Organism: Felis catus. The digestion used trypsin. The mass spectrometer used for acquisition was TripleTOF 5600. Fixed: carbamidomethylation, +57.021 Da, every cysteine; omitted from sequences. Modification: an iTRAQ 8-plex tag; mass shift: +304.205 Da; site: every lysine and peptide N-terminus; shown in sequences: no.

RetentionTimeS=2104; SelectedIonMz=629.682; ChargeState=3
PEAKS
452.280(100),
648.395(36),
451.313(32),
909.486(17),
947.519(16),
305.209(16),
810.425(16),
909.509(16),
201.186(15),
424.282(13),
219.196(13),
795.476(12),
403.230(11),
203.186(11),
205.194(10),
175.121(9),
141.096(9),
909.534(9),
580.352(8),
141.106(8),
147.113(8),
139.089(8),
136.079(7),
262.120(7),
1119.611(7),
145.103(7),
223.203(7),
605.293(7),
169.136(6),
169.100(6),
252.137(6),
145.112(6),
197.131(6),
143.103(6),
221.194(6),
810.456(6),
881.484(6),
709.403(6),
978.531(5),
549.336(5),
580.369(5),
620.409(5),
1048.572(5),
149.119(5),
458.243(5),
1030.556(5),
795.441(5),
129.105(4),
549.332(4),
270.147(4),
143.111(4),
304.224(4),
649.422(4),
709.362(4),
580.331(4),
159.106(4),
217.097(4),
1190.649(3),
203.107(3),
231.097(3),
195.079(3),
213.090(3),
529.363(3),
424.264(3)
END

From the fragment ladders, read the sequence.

The neutral mass of the precursor (m/z 629.682, 3+) is 1886.024 Da.

y ladder (C-terminus first), start = water + proton (19.018):
y1 451.313: +432.295 = K(+304.21)
y2 580.369: +129.056 = E
y3 709.403: +129.034 = E
y4 810.456: +101.053 = T
y5 881.484: +71.028 = A
y6 978.531: +97.047 = P
Step from the final y ion to the whole peptide (MH+): 908.50 = unidentified residues

b series, read from the N-terminus, beginning at a proton (1.007):
b1 452.280: +451.273 = F with the terminal +304.21
b2 549.332: +97.052 = P
b3 648.395: +99.063 = V
b4 795.476: +147.081 = F
b5 909.509: +114.033 = N

Spectrum assigned to FPVFNPATEEK (calc. 1886.040 Da).

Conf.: 99%
Ions assigned: 231.10 -> TE internal, 262.12 -> FN internal, 305.21 -> whole tag, 424.28 -> a1, 451.31 -> y1, 452.28 -> b1, 549.33 -> b2, 580.37 -> y2, 620.41 -> a3, 648.40 -> b3, 709.40 -> y3, 795.48 -> b4, 810.46 -> y4, 881.48 -> y5, 909.51 -> b5, 978.53 -> y6